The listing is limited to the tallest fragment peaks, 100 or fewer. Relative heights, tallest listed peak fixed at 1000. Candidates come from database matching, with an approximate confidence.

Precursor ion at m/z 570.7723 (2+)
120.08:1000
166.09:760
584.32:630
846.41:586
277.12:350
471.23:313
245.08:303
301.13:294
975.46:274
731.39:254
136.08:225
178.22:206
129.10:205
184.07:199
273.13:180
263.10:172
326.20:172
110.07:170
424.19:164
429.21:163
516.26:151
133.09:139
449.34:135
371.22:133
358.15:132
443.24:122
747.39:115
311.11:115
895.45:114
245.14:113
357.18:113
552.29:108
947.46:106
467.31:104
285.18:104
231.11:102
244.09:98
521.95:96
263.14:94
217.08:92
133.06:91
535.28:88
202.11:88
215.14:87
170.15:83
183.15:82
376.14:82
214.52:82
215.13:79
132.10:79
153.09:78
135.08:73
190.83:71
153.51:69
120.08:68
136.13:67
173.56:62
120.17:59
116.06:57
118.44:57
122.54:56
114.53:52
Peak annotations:
| m/z | ion |
|---|---|
| 110.07 | immonium H |
| 120.08 | immonium F |
| 136.08 | immonium Y |
| 166.09 | y1 |
| 217.08 | internal-DE-CO |
| 245.08 | internal-DE |
| 263.10 | internal-FD |
| 273.13 | a2 |
| 277.12 | y2-H2O |
| 301.13 | b2 |
| 358.15 | b3 |
| 443.24 | a4 |
| 471.23 | b4 |
| 584.32 | b5 |
| 731.39 | b6 |
| 846.41 | b7 |
| 947.46 | a8 |
| 975.46 | b8 |
Match: HYGLLFDEF
Estimated confidence: confident, 99%
Modified residues: none; Elemental formula: C56H73N11O15; Theoretical neutral mass: 1139.5288 Da; Mass error: +1.1 ppm; Matched intensity: 57%; Bond coverage: 7 of 8; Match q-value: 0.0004; Source protein: Protein FAM114A2 (FAM114A2, Q9NRY5); Measured neutral mass: 1139.530 Da; Residues whose order the peaks leave open: H1-Y2

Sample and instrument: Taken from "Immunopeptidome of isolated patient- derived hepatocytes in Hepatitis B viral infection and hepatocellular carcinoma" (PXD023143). Material from Homo sapiens was analysed. These peptides were analyzed without prior protease digestion. The measurements used Orbitrap Fusion Lumos as the mass spectrometer and HCD for fragmentation.